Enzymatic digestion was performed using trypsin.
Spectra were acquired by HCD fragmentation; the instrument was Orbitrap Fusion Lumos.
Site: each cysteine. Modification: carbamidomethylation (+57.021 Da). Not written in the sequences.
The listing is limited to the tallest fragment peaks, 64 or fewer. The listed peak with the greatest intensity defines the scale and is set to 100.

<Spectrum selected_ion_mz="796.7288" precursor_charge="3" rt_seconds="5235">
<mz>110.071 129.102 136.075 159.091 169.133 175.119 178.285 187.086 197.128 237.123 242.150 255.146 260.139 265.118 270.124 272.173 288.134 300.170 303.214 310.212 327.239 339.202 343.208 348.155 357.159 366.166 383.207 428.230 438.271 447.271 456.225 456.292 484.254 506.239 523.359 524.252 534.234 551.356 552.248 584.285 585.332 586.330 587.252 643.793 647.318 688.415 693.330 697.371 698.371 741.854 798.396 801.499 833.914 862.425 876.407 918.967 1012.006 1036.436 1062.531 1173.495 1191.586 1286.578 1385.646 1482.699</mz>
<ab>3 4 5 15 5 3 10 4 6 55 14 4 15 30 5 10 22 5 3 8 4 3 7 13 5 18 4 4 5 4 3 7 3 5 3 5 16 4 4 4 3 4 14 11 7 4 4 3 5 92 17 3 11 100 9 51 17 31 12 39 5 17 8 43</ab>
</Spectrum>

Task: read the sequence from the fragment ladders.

A precursor at m/z 796.7288 with charge 3+ means a neutral mass of 2387.165 Da.

Reading from the C-terminal end, the y series starts at water plus a proton (19.018):
y1 175.119: +156.101 = R
y2 272.173: +97.054 = P
y3 343.208: +71.035 = A
y4 456.292: +113.084 = L/I
y5 585.332: +129.040 = E
y7 876.407: +291.075 = a mass that would fit C(+57.02) + M
y8 1036.436: +160.029 = C(+57.02)
y9 1173.495: +137.059 = H
y10 1286.578: +113.083 = L/I
y11 1385.646: +99.068 = V
y12 1482.699: +97.053 = P
Taking the last y ion from MH+ leaves 905.47 = an unresolved gap

Take a proton (1.007) as the start and read the b series from the N-terminus:
b2 265.118: +264.111 = a mass that would fit T + Y
b3 366.166: +101.048 = T
b4 552.248: +186.082 = W

Given the precursor mass, the b ion at 552.248 and the y ion at 1482.699 break bonds that are 354.23 apart: an unresolved gap

What the steps support is [264.111]TW[354.23]PVLHC[291.075]ELAPR; they leave the rest open. I and L are not distinguished.

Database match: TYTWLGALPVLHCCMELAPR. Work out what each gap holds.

264.111 Da is TY, whose residues add up to 264.111.
354.23 Da is LGAL, whose residues add up to 354.227.
291.075 Da is C(+57.02)M, whose residues add up to 291.071.
Whole peptide: calculated 2387.159 Da, measured 2387.165.

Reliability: 99%
Fragment annotation: 175.119 -> y1, 272.173 -> y2, 343.208 -> y3, 456.292 -> y4, 585.332 -> y5, 876.407 -> y7, 1036.436 -> y8, 1173.495 -> y9, 587.252 -> y9^2, 1286.578 -> y10, 643.793 -> y10^2, 1385.646 -> y11, 693.330 -> y11^2, 1482.699 -> y12, 741.854 -> y12^2, 798.396 -> y13^2, 833.914 -> y14^2, 862.425 -> y15^2, 918.967 -> y16^2, 1012.006 -> y17^2, 1062.531 -> y18^2, 265.118 -> b2, 366.166 -> b3, 552.248 -> b4, 255.146 -> y2-17, 698.371 -> y6-18, 348.155 -> b3-18, 534.234 -> b4-18, 647.318 -> b5-18, 237.123 -> a2, 524.252 -> a4, 169.133 -> int(PV-28), 197.128 -> int(PV), 242.150 -> int(LGA), 260.139 -> int(TW-28), 270.124 -> int(TW-18), 288.134 -> int(TW), 300.170 -> int(WL), 310.212 -> int(LPV), 339.202 -> int(GALP), 428.230 -> int(WLGA), 447.271 -> int(PVLH), 110.071 -> immonium H, 136.075 -> immonium Y, 159.091 -> immonium W